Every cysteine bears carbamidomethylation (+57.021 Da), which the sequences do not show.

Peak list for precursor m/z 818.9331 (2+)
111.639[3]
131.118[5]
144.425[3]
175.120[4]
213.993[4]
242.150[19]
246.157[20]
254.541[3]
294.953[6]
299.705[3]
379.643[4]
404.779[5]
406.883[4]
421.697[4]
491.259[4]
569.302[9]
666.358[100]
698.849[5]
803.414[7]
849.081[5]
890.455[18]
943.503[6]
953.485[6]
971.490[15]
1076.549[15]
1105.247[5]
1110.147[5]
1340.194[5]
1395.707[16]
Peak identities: 175.12 (y1 +R), 246.16 (y2 +A), 569.30 (y5 +PPE), 666.36 (y6 +P), 803.41 (y7 +H), 890.46 (y8 +S), 1076.55 (y10 +SV), 1395.71 (y13 +FTA), 242.15 (b2 +LQ), 971.49 (b9), 953.49 (b9-H2O), 943.50 (a9)
First choice: LQFTASVSHPPPEAR (0.99)
Theoretical neutral mass: 1635.8369 Da | Mass error: +9.0 ppm | Matched intensity: 77% | Backbone bonds with an ion: 8 of 14 | Measured neutral mass: 1635.852 Da | Order taken from the database: L1-Q2, F3-A5, S6-V7, P11-E13

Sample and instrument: The biological source of the sample is Homo sapiens. Digestion protease: trypsin. The method of fragmentation was HCD.